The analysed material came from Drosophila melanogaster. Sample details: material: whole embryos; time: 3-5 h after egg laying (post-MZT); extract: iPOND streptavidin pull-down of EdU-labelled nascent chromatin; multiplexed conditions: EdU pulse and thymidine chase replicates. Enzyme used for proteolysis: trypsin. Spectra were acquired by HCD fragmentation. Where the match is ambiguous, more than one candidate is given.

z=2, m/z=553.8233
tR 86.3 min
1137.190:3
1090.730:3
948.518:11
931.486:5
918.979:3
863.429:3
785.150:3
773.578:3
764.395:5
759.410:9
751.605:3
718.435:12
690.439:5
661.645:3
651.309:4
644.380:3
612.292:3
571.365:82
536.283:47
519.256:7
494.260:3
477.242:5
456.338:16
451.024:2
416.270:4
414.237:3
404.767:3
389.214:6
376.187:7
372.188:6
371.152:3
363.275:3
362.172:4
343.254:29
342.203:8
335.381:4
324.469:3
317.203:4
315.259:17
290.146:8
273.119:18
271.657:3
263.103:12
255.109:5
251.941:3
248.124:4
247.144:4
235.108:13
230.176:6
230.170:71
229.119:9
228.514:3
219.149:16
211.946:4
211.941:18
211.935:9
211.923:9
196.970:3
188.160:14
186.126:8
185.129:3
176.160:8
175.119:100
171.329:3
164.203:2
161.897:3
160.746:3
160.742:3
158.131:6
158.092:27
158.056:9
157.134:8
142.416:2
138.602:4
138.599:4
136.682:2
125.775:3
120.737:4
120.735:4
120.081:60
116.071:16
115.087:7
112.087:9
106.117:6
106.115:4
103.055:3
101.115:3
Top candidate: (+229.16)-LLDFVDR (99%)
Mods: a TMT 6/10/11-plex tag on the N-terminus
Formula: C48[13C]4H84N11[15N]O14
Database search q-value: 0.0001
Protein: ATP-dependent RNA helicase vasa (vas, P09052)
Residues: 379-385
Organism: Drosophila melanogaster
Measured neutral mass: 1105.632 Da
Order not fixed by the main ion series: none
Matched peaks: imm. R-NH3 112.09, imm. F 120.08, y1-NH3 158.09, y1 175.12, internal FV-CO 219.15, internal LD 229.12, intact tag 230.17, internal DF-CO 235.11, internal FV 247.14, internal DF 263.10, y2-NH3 273.12, y2 290.15, a1 315.26, b1 343.25, internal DFV 362.17, y3-NH3 372.19, internal LDF 376.19, y3 389.21, b2 456.34, y4-NH3 519.26, y4 536.28, b3 571.37, y5 651.31, a4 690.44, b4 718.44, y6 764.40